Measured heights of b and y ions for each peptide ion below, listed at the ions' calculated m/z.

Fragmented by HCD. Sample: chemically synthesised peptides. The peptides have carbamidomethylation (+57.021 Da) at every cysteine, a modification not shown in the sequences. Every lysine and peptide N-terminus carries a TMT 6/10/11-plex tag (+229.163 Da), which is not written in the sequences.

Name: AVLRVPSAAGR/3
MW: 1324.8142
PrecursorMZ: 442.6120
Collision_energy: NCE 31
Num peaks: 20
175.119 19 y1
232.140 2 y2
279.653 32 y6²⁺
301.207 7 b1
303.178 4 y3
329.188 3 y7²⁺
335.234 76 b4²⁺
374.215 9 y4
384.768 8 b5²⁺
400.276 30 b2
407.238 2 y8²⁺
461.247 22 y5
463.780 4 y9²⁺
476.811 7 b7²⁺
512.329 22 b8²⁺
513.360 12 b3
547.848 29 b9²⁺
558.299 100 y6
576.359 34 b10²⁺
657.368 26 y7

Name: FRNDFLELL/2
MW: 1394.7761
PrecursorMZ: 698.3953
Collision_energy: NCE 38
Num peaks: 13
132.102 6 y1
245.186 10 y2
377.239 1 b1
381.708 76 b4²⁺
455.243 21 b5²⁺
511.785 25 b6²⁺
533.340 1 b2
576.306 100 b7²⁺
632.848 17 b8²⁺
762.410 10 b4
909.478 6 b5
1022.562 4 b6
1151.605 16 b7

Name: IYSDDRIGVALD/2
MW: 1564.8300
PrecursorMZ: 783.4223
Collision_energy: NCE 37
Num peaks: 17
247.129 12 y2
318.166 5 y3
343.254 78 b1
490.256 31 b6²⁺
506.318 23 b2
575.309 16 b8²⁺
593.350 11 b3
624.843 19 b9²⁺
660.361 65 b10²⁺
708.377 86 b4
716.904 41 b11²⁺
743.441 81 y7
823.404 40 b5
858.468 100 y8
1060.527 15 y10
1223.590 38 y11
1248.679 4 b9

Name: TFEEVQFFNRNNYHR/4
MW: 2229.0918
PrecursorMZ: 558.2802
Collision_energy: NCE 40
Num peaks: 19
175.119 56 y1
295.146 8 y4²⁺
312.178 10 y2
331.218 30 b1
430.218 2 y6²⁺
475.241 5 y3
478.286 46 b2
487.239 9 y7²⁺
560.773 23 y8²⁺
589.284 5 y4
607.329 79 b3
634.308 41 y9²⁺
698.337 32 y10²⁺
703.327 9 y5
736.371 100 b4
747.871 6 y11²⁺
812.392 1 y12²⁺
835.440 11 b5
963.498 4 b6

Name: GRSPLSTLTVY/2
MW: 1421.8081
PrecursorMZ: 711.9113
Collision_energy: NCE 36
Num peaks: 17
182.081 11 y1
281.150 9 y2
370.734 3 b5²⁺
414.250 6 b6²⁺
443.293 4 b2
464.774 34 b7²⁺
521.316 55 b8²⁺
530.325 3 b3
571.840 100 b9²⁺
621.374 23 b10²⁺
740.462 3 b5
827.494 3 b6
893.498 5 y8
928.541 15 b7
1041.625 11 b8
1142.673 15 b9
1241.741 2 b10

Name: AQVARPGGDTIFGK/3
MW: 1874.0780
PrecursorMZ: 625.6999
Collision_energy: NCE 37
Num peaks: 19
301.207 24 b1
376.276 35 y1
378.240 26 b5²⁺
429.266 26 b2
433.297 50 y2
528.334 29 b3
541.301 100 b9²⁺
580.366 59 y3
591.825 12 b10²⁺
599.371 15 b4
648.367 12 b11²⁺
674.383 9 y11²⁺
693.450 15 y4
723.917 6 y12²⁺
787.946 12 y13²⁺
794.497 38 y5
1023.567 6 y8
1081.595 9 b9
1120.620 24 y9

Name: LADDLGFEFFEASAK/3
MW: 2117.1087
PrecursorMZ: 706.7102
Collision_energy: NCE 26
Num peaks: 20
267.676 2 y3²⁺
343.254 1 b1
367.716 1 y5²⁺
376.276 74 y1
441.250 5 y6²⁺
447.313 65 y2
514.784 3 y7²⁺
529.318 2 b3
534.345 100 y3
605.382 76 y4
644.345 4 b4
734.425 49 y5
757.429 16 b5
814.451 43 b6
881.493 22 y6
961.519 28 b7
1028.561 6 y7
1090.562 98 b8
1237.630 53 b9
1384.699 6 b10

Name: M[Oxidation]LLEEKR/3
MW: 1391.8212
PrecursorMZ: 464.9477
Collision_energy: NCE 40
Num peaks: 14
175.119 55 y1
266.692 100 y2²⁺
331.213 30 y3²⁺
377.206 11 b1
395.735 9 y4²⁺
452.277 13 y5²⁺
490.290 10 b2
508.819 29 y6²⁺
532.377 4 y2
603.374 3 b3
661.419 2 y3
732.416 2 b4
790.462 4 y4
903.546 4 y5

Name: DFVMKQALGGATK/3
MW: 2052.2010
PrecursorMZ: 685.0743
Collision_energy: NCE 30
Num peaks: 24
345.197 40 b1
376.276 31 y1
477.323 17 y2
492.266 13 b2
540.320 32 b5²⁺
548.361 7 y3
591.334 17 b3
604.349 59 b6²⁺
605.382 24 y4
639.868 100 b7²⁺
662.403 89 y5
666.424 21 y9²⁺
696.410 97 b8²⁺
722.374 9 b4
724.920 26 b9²⁺
731.944 20 y10²⁺
753.431 14 b10²⁺
775.488 36 y6
781.479 13 y11²⁺
788.950 15 b11²⁺
839.474 6 b12²⁺
846.525 18 y7
855.013 22 y12²⁺
974.583 9 y8

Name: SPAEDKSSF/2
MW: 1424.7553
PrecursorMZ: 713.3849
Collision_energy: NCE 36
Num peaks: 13
317.202 80 b1
485.292 8 b3
543.813 12 b6²⁺
555.287 8 y8²⁺
587.329 13 b7²⁺
614.335 18 b4
630.845 12 b8²⁺
697.408 75 y4
729.362 62 b5
812.435 22 y5
941.478 16 y6
1012.515 14 y7
1109.568 100 y8

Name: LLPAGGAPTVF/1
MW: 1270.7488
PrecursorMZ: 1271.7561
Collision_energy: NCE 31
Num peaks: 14
265.155 3 y2
343.254 54 b1
456.338 100 b2
463.255 21 y4
553.391 6 b3
624.428 21 b4
681.450 16 b5
738.471 43 b6
809.508 82 b7
816.425 26 y9
906.561 2 b8
929.509 7 y10
1007.609 17 b9
1106.677 18 b10